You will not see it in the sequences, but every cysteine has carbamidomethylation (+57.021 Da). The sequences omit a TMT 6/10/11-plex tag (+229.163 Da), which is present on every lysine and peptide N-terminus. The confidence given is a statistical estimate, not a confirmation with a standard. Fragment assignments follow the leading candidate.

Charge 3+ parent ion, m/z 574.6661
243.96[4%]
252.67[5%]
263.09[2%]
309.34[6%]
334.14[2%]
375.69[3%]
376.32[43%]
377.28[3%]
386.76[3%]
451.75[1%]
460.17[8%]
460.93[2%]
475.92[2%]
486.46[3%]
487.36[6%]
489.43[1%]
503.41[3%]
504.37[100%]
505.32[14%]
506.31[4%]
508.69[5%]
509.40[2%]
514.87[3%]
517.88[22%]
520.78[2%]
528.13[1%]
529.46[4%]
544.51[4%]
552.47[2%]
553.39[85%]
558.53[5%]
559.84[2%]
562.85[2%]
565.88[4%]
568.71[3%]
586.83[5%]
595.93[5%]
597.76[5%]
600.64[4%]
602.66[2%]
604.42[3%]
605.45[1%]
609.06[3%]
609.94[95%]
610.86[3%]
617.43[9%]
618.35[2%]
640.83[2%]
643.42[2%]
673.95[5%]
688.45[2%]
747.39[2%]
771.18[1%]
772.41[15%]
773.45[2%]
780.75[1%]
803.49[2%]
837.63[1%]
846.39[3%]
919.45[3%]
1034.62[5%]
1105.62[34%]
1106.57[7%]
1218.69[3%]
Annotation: y1 +K = 376.32; y2 +Q = 504.37; y2^2 = 252.67; y3 +I = 617.43; y3^2 = 309.34; y4 +A = 688.45; y5 +D = 803.49; b3 +SVL = 529.46; b4 +N = 643.42; b5 +E = 772.41; b5^2 = 386.76; b6 +F = 919.45; b7 +D = 1034.62; b7^2 = 517.88; b8 +A = 1105.62; b8^2 = 553.39; b9 +I = 1218.69; b9^2 = 609.94; b10^2 +Q = 673.95; y2-H2O = 486.46; y2-NH3 = 487.36; y1 isotope = 377.28; y2 isotope = 505.32; y3 isotope = 618.35; b5 isotope = 773.45; b8 isotope = 1106.57
Leading candidate: SVLNEFDAIQK
Confidence: 99%
Other contenders: n/a
Chemical formula: C72[13C]8H130N16[15N]2O23
Calculated monoisotopic mass: 1720.9765 Da
Error: -0.0 ppm
From protein: Separin (ESPL1, Q14674)
Position in protein: 1752-1762
Neutral mass: 1720.976 Da

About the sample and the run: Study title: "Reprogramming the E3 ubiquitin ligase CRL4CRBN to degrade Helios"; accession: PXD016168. Organism: Homo sapiens. Sample details: run type: fraction series; strain: Jurkat; material: cells; health: T-cell acute lymphoblastic leukemia cell line; time: 4 hours; tmt channels: vehicle (DMSO) x3, ALV1 1 µM, ALV2 1 µM; fraction: 24. The proteins were cleaved with trypsin. Acquired on Orbitrap Fusion Lumos with CID. Fragment tolerance: 0.5 m/z.